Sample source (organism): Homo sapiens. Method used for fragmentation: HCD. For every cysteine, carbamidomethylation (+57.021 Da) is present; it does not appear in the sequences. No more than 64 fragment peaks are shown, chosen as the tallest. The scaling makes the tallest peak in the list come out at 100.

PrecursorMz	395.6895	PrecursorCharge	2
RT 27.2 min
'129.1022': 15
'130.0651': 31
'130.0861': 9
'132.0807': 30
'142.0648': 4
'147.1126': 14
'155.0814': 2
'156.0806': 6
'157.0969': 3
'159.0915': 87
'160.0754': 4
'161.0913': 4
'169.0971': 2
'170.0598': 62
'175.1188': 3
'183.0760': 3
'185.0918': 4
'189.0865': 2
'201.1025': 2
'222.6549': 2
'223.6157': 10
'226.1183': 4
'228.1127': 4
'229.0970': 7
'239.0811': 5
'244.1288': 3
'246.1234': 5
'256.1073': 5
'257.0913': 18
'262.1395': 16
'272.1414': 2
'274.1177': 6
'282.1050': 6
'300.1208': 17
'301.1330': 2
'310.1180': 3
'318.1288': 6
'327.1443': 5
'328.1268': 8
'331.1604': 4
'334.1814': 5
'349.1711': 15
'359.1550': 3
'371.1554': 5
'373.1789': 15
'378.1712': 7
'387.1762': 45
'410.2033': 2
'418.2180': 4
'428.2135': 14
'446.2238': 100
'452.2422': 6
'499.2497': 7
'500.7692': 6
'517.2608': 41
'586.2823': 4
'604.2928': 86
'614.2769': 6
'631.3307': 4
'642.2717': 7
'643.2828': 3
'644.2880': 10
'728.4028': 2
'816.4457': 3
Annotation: 147.1126 -> y1 +K, 262.1395 -> y2 +D, 349.1711 -> y3 +S, 446.2238 -> y4 +P, 223.6157 -> y4++, 517.2608 -> y5 +A, 604.2928 -> y6 +S, 274.1177 -> b2 +WS, 129.1022 -> y1-H2O, 130.0861 -> y1-NH3, 244.1288 -> y2-H2O, 331.1604 -> y3-H2O, 428.2135 -> y4-H2O, 499.2497 -> y5-H2O, 586.2823 -> y6-H2O, 256.1073 -> b2-H2O, 327.1443 -> b3-H2O, 246.1234 -> a2, 387.1762 -> prec-NH3++, 157.0969 -> int(PS-CO), 169.0971 -> int(AP), 185.0918 -> int(PS), 300.1208 -> int(PSD), 371.1554 -> int(APSD), 159.0915 -> immonium W
Call: WSAPSDK
Certainty: 0.99
Modifications: none | Precursor mass error: -1.6 ppm | Share of listed intensity explained: 63% | Bond coverage: 6 of 6 | Source protein: DNA repair nuclease/redox regulator APEX1 (APEX1, P27695) | Protein positions: 119-125 | Protein's organism: Homo sapiens | Order not shown by the fragments: none